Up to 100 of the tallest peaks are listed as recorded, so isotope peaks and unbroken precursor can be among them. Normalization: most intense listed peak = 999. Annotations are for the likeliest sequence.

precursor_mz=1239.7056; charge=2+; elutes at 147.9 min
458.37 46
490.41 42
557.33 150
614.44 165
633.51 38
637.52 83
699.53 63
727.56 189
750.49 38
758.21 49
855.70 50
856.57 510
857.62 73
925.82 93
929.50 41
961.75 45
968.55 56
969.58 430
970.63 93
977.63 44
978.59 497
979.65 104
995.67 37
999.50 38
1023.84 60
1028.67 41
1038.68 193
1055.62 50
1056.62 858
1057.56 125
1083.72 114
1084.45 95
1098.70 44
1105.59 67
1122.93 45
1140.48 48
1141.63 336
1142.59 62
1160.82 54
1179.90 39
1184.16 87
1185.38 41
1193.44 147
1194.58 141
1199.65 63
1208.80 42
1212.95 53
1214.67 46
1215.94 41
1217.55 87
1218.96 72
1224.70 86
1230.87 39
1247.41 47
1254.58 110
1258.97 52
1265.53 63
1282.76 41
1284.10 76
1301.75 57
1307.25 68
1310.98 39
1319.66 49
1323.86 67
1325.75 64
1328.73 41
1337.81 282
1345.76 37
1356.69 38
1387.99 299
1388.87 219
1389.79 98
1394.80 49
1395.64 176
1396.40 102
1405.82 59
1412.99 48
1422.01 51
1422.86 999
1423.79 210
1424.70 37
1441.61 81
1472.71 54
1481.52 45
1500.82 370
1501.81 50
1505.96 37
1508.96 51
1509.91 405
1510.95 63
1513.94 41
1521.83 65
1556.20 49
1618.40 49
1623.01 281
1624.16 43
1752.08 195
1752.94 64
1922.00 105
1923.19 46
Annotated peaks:
y2 +NK[TMT6plex]	490.41
y3 +F	637.52
y4 +L	750.49
y6 +PM	978.59
y7 +Y	1141.63
y8 +L	1254.58
y9 +A	1325.75
y10 +P	1422.86
y11 +S	1509.91
y12 +L	1623.01
y13 +E	1752.08
y15 +GL	1922.00
b2 +[TMT6plex]-DL	458.37
b3 +V	557.33
b4 +G	614.44
b5 +L	727.56
b6 +E	856.57
b7 +L	969.58
b8 +S	1056.62
b10 +PA	1224.70
b11 +L	1337.81
b12 +Y	1500.82
y10-NH3	1405.82
b8-H2O	1038.68
a5	699.53
a8	1028.67
prec-H2O²⁺	1230.87
b6 M+1	857.62
b7 M+1	970.63
y6 M+1	979.65
b8 M+1	1057.56
y7 M+1	1142.59
y10 M+1	1423.79
b12 M+1	1501.81
y11 M+1	1510.95
y12 M+1	1624.16
y13 M+1	1752.94
y15 M+1	1923.19
Best candidate: [TMT6plex]-DLVGLELSPALYPMLFNK[TMT6plex]
Chance of being right: 99%
Error: -1.7 ppm; Share of listed intensity explained: 65%; Protein match: Neurofibromin (NF1, P21359); Taxon: Homo sapiens; Precursor neutral mass: 2477.397 Da; Stretches of unproven order: D1-L2, P13-M14, N17-K18

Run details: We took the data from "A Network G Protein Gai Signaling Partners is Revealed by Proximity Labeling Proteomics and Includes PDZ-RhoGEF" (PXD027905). Biological source: Homo sapiens. For digestion, trypsin was used. The instrument in this experiment was Orbitrap Fusion; ions were fragmented by CID. Fragment masses are of low resolution, good to about 0.5 m/z.